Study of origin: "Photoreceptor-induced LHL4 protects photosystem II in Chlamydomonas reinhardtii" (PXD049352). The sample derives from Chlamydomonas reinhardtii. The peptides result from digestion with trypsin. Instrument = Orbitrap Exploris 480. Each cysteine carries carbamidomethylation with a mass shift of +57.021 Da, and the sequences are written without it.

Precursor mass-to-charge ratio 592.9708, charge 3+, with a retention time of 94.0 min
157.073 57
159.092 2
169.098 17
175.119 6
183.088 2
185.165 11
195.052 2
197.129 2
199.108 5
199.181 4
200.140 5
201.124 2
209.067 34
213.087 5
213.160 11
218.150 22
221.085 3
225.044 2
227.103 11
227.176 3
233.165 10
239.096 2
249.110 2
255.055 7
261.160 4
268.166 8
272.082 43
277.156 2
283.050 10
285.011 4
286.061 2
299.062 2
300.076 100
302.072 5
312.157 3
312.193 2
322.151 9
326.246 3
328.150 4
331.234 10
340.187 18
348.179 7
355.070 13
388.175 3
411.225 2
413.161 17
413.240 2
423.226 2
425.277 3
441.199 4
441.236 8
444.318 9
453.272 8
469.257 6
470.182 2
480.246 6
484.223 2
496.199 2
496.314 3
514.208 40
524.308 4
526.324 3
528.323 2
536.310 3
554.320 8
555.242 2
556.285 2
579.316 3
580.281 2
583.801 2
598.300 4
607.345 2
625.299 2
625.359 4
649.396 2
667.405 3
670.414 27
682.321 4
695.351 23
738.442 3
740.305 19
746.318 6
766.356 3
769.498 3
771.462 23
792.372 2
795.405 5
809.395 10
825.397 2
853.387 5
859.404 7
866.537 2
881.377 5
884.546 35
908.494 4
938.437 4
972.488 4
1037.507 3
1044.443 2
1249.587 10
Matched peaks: 175.119 is y1; 469.257 is y3; 598.300 is y4; 695.351 is y5; 348.179 is y5^2; 809.395 is y6; 938.437 is y7; 1037.507 is y8; 1249.587 is y10; 625.299 is y10^2; 261.160 is b2; 528.323 is b5; 792.372 is y6-NH3; 233.165 is a2
Sequence: IFPAVPDVENPEFFR (90%)
Modifications: none
Formula: C85H121N19O23
Calculated monoisotopic mass: 1775.8883 Da
Precursor error: +1.3 ppm
Share of listed intensity explained: 11%
Precursor neutral mass: 1775.891 Da